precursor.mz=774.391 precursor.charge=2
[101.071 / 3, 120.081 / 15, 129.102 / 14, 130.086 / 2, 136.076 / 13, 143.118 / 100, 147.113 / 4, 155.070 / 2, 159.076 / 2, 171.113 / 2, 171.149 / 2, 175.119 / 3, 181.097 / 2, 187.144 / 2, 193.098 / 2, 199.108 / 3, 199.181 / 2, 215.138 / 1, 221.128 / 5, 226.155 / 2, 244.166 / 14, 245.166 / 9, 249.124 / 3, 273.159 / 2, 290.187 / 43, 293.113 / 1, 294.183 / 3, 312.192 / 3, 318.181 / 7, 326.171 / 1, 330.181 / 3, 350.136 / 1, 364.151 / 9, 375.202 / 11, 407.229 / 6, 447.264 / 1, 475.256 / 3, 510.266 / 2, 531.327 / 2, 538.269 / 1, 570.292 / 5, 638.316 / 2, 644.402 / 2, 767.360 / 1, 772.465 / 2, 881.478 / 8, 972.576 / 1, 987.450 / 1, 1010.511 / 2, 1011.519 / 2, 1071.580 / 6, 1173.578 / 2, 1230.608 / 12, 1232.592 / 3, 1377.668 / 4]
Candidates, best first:
1) [+57.0215]-LFGYEPTIYYPK (strong)
Modifications: carbamidomethylation on the N-terminus | Theoretical neutral mass: 1546.7708 Da | Matched intensity: 81% | Backbone bonds with an ion: 9 of 11 | Protein: NAD(P)H-hydrate epimerase (NAXE, Q8NCW5) | Protein's organism: Homo sapiens | Neutral mass: 1546.767 Da | Order not shown by the fragments: P6-I8
Identified fragments: [(147.113, "y1"), (244.166, "y2"), (407.229, "y3"), (570.292, "y4"), (881.478, "y7"), (1010.511, "y8"), (1173.578, "y9"), (1230.608, "y10"), (1377.668, "y11"), (171.113, "b1"), (318.181, "b2"), (375.202, "b3"), (538.269, "b4"), (129.102, "y1-H2O"), (130.086, "y1-NH3"), (226.155, "y2-H2O"), (143.118, "a1"), (290.187, "a2"), (181.097, "internal PT-H2O"), (187.144, "internal TI-CO"), (199.108, "internal PT"), (215.138, "internal TI"), (293.113, "internal YE"), (294.183, "internal PTI-H2O"), (312.192, "internal PTI"), (350.136, "internal GYE"), (475.256, "internal PTIY"), (638.316, "internal PTIYY"), (120.081, "imm(F)"), (136.076, "imm(Y)"), (1011.519, "y8 iso1")]

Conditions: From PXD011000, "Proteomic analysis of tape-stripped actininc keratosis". The sample under study is from Homo sapiens. Enzyme used for proteolysis: trypsin. The instrument was Q Exactive, and the fragmentation method was HCD.